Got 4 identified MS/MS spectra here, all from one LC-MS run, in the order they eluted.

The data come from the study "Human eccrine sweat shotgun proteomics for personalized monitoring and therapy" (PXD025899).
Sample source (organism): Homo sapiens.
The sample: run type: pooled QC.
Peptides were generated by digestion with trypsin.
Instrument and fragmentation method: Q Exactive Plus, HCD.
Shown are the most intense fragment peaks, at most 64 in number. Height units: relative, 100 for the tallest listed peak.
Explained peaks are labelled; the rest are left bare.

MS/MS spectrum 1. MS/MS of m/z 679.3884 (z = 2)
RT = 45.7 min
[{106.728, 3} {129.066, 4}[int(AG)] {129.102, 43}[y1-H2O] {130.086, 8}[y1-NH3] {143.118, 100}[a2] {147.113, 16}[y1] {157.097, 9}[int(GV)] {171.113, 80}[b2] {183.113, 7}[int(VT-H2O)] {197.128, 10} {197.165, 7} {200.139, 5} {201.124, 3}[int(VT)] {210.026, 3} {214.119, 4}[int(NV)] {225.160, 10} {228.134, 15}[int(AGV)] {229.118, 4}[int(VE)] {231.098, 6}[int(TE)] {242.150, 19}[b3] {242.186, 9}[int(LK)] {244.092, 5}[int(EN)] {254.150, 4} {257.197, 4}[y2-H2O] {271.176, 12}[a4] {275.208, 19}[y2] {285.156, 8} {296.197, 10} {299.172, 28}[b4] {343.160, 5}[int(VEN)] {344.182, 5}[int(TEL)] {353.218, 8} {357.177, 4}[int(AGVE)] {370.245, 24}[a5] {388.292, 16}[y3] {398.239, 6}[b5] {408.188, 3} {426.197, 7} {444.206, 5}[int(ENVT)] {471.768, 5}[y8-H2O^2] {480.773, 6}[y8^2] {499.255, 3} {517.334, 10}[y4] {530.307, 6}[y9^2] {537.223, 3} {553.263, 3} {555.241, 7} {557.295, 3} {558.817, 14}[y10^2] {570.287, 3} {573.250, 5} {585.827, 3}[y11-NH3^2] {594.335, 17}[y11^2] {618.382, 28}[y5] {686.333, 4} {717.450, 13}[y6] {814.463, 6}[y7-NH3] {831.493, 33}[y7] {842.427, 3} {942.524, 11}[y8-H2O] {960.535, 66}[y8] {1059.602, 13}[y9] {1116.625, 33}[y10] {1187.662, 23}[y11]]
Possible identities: {"GLAGVENVTELKK": 0.99}
Calculated monoisotopic mass: 1356.7613 Da | Matched intensity: 87%

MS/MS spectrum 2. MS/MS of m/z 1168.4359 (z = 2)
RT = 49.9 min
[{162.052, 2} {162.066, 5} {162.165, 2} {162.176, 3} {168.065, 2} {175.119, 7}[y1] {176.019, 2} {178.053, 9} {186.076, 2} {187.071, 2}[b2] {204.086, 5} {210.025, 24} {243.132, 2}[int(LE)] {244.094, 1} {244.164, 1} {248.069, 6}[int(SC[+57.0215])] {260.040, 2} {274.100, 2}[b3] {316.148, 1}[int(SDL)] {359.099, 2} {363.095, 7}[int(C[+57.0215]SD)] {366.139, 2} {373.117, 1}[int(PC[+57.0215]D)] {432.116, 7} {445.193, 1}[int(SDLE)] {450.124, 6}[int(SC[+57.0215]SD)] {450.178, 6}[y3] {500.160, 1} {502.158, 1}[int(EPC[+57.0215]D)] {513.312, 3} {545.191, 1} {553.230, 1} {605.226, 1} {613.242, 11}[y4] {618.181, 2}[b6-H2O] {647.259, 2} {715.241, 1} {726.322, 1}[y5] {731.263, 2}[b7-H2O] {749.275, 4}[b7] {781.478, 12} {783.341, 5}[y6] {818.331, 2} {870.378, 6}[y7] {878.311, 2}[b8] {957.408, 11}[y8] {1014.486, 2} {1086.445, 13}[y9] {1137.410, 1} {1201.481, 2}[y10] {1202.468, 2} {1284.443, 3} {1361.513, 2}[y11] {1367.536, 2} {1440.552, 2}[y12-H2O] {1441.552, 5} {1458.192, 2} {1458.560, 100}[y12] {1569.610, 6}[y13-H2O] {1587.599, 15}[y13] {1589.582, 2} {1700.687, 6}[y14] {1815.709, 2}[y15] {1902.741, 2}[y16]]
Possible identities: {"GESC[+57.0215]SDLEPC[+57.0215]DESSGLYC[+57.0215]DR": 0.99}
Calculated monoisotopic mass: 2334.8675 Da | Matched intensity: 68%

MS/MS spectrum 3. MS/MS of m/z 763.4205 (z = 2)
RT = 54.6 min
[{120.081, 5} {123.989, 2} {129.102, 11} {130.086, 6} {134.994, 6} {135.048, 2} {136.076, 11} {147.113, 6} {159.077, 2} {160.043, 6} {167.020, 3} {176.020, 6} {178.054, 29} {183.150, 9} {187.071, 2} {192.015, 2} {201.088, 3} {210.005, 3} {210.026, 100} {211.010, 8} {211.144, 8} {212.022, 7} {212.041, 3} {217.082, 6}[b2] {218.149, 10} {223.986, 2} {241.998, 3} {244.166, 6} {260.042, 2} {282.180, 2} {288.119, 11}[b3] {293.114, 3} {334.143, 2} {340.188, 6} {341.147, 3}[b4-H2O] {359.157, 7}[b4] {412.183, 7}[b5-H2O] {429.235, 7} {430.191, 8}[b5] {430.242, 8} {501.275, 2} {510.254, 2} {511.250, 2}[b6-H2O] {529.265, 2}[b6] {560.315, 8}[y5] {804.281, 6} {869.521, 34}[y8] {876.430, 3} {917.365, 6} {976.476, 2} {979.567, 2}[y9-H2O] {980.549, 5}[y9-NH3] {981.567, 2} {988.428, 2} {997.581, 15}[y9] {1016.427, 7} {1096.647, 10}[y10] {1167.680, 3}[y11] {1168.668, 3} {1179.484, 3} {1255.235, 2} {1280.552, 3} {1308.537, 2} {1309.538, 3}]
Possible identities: {"SEAAAVQPVIGISQR": 0.99}
Calculated monoisotopic mass: 1524.8260 Da | Matched intensity: 27%

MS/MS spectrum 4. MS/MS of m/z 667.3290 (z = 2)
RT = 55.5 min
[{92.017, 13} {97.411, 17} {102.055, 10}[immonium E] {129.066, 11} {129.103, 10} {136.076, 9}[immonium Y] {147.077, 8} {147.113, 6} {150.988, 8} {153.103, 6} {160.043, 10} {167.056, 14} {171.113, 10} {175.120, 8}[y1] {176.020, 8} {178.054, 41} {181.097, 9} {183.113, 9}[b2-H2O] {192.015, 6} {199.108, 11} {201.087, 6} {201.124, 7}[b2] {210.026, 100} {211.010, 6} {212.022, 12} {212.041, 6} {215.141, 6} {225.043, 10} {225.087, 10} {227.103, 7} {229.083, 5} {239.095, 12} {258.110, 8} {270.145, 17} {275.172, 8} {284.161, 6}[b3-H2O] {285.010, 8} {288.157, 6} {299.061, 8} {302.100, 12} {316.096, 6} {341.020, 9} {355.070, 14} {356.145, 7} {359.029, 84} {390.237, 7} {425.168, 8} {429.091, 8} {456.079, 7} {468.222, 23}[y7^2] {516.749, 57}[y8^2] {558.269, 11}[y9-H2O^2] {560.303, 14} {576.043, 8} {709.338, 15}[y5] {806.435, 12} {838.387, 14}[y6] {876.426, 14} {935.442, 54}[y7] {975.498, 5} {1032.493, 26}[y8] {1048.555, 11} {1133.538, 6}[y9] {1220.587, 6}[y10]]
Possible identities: {"ISTPPEAYWNR": 0.99}
Calculated monoisotopic mass: 1332.6463 Da | Matched intensity: 29%